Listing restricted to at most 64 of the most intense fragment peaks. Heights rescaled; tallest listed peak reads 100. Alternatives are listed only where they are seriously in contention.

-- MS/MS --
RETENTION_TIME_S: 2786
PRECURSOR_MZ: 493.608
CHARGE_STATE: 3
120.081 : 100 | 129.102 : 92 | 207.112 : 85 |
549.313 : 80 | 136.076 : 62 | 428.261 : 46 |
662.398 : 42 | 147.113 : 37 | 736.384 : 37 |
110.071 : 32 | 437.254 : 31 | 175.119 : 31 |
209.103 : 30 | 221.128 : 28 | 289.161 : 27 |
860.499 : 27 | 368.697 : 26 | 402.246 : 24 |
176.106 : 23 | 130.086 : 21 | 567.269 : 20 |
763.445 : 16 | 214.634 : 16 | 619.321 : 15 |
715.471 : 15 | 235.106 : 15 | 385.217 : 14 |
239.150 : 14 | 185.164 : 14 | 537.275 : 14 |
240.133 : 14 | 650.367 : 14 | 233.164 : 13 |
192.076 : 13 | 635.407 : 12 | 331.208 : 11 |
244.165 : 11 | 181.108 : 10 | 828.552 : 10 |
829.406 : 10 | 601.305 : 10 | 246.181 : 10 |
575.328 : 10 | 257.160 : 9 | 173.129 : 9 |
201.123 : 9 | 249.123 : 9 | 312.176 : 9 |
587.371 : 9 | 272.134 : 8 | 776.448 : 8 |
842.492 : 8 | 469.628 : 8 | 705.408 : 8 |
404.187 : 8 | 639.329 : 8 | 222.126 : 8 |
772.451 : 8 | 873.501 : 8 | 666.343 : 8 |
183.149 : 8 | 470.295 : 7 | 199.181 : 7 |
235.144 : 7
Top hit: SFQKQPTIFLNR
ID confidence: secure
Calculated monoisotopic mass: 1477.8041 Da | Protein: Small ribosomal subunit protein uS17 (100113518, A0A7M7HBH6) | Protein's organism: Nasonia vitripennis | Measured neutral mass: 1477.802 Da
Assigned peaks: 120.081 -> Imm-F | 175.119 -> y1 | 207.112 -> a2 | 235.106 -> b2 | 272.134 -> y2-NH3 | 289.161 -> y2 | 385.217 -> y3-NH3 | 402.246 -> y3 | 549.313 -> y4 | 601.305 -> b5-H2O | 619.321 -> b5 | 662.398 -> y5 | 763.445 -> y6 | 842.492 -> y7-H2O | 860.499 -> y7

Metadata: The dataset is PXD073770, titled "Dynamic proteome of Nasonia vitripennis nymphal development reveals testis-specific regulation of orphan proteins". The sample originates from Nasonia vitripennis. Proteins were cut into peptides with trypsin. Spectra were acquired on Q Exactive HF.